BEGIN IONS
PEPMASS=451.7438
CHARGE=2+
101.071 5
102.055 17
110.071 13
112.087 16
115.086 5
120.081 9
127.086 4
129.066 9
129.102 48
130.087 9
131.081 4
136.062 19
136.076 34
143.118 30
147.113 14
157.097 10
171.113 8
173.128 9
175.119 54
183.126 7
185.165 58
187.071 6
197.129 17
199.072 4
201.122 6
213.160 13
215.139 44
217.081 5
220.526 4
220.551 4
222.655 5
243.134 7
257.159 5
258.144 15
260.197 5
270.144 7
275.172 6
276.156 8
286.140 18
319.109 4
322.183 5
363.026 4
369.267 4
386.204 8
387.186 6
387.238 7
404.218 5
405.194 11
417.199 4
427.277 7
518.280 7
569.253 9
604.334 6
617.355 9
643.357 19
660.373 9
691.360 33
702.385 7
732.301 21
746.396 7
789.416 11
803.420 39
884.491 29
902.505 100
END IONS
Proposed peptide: VGEVIEEK (0.99)
Molecular formula: C39H67N9O15 | Precursor error: -2.9 ppm | Share of listed intensity explained: 23% | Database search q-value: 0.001 | Measured neutral mass: 901.473 Da | Order not shown by the fragments: none
Assignments: 102.055 [immonium E], 129.102 [a2], 130.087 [y1-NH3], 147.113 [y1], 157.097 [b2], 258.144 [a3], 276.156 [y2], 286.140 [b3], 387.186 [y3-H2O], 405.194 [y3], 518.280 [y4], 617.355 [y5], 746.396 [y6], 803.420 [y7]

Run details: Proteins were digested with trypsin. Instrument | Orbitrap Fusion. Processing: isotope clusters collapsed and converted to charge 1; other peaks left as measured.